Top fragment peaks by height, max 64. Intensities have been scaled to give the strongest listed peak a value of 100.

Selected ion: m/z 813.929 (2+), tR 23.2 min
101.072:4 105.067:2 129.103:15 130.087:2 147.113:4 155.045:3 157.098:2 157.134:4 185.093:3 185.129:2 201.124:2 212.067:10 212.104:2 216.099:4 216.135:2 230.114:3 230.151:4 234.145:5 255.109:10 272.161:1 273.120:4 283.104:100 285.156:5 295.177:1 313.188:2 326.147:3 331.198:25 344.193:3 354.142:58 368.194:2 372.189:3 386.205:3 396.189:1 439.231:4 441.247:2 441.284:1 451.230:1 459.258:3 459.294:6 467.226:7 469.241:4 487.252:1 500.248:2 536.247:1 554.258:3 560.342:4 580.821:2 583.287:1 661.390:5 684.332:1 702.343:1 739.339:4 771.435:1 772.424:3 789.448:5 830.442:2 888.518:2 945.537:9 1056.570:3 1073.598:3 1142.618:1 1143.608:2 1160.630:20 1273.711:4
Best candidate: GN[-17.0265]GAAISQGVQTTKPSK (favoured, 75%)
Measured neutral mass: 1625.843 Da
Fragment annotation: 147.113 [y1], 234.145 [y2], 331.198 [y3], 459.294 [y4], 560.342 [y5], 661.390 [y6], 789.448 [y7], 888.518 [y8], 945.537 [y9], 1073.598 [y10], 1160.630 [y11], 580.821 [y11 2+], 1273.711 [y12], 155.045 [b2], 212.067 [b3], 283.104 [b4], 354.142 [b5], 467.226 [b6], 554.258 [b7], 739.339 [b9], 129.103 [y1-H2O], 130.087 [y1-NH3], 216.135 [y2-H2O], 313.188 [y3-H2O], 441.284 [y4-H2O], 771.435 [y7-H2O], 772.424 [y7-NH3], 1056.570 [y10-NH3], 1142.618 [y11-H2O], 1143.608 [y11-NH3], 536.247 [b7-H2O], 255.109 [a4], 326.147 [a5], 439.231 [a6], 157.098 [GV internal], 157.134 [AI-CO internal], 185.093 [PS internal], 185.129 [AI internal], 201.124 [IS internal], 212.104 [QT-H2O internal], 216.099 [SQ internal], 230.114 [QT internal], 230.151 [TK internal], 272.161 [AIS internal], 273.120 [SQG internal], 285.156 [QGV internal], 372.189 [SQGV internal], 386.205 [ISQG internal], 459.258 [QTTK internal], 101.072 [imm. Q]

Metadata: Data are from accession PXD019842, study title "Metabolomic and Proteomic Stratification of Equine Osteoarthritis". The sample was obtained from Equus caballus. Sample conditions: material: synovial fluid; extract: native (no depletion). Protease: trypsin. The mass spectrometer used for acquisition was Q Exactive.